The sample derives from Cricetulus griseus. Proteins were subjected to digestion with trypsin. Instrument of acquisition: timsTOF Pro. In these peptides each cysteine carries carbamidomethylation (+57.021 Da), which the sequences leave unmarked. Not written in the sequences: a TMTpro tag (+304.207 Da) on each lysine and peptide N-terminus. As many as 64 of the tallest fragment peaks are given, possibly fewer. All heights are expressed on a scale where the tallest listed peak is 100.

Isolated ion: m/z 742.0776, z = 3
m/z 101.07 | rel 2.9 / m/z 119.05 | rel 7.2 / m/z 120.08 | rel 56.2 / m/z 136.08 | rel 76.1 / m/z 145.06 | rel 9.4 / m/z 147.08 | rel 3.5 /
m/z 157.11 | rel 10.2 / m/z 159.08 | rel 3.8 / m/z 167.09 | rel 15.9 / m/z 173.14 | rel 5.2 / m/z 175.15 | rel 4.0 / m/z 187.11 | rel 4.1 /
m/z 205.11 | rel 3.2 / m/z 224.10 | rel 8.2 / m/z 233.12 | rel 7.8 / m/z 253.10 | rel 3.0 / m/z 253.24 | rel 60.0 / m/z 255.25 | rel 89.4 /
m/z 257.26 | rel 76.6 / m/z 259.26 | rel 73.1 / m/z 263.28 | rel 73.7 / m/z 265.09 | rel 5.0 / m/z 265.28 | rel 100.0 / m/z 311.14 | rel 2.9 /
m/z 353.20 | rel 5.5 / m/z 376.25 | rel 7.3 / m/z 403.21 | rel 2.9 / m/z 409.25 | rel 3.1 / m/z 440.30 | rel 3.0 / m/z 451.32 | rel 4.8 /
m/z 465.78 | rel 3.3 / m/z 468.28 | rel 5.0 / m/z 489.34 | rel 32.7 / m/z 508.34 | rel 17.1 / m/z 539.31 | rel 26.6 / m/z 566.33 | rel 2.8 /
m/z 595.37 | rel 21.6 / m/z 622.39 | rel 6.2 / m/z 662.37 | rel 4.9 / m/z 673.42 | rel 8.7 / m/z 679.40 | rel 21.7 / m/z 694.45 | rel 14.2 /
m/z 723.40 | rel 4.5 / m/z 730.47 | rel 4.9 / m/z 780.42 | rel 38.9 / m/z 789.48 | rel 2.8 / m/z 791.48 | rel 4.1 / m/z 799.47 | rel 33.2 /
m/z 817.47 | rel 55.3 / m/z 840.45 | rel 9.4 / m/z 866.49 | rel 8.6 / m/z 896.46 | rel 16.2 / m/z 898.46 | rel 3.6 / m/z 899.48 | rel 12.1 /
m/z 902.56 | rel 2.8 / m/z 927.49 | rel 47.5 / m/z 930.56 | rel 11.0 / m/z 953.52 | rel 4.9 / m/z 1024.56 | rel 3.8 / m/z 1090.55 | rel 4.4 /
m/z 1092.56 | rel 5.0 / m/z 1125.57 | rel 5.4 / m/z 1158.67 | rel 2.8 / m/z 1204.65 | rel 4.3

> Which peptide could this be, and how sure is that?
ALPSGSIVADIGCGNGK
How sure: very strong, 99%

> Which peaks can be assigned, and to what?
b1 376.25
y1 451.32
b2 489.34
y2 508.34
y3 622.39
y4-NH3 662.37
b4 673.42
y4 679.40
a6 789.48
b6-H2O 799.47
b6 817.47
y6 896.46
a7 902.56
b7 930.56
Probable co-eluting peptide: YAPSGFYIASGDVSGK, 3+, precursor 743.07. Ions: b2 539.31, y3 595.37, b4 723.40, b5 780.42, y6 866.49, b6 927.49, y7 953.52, y8 1024.56, b7 1090.55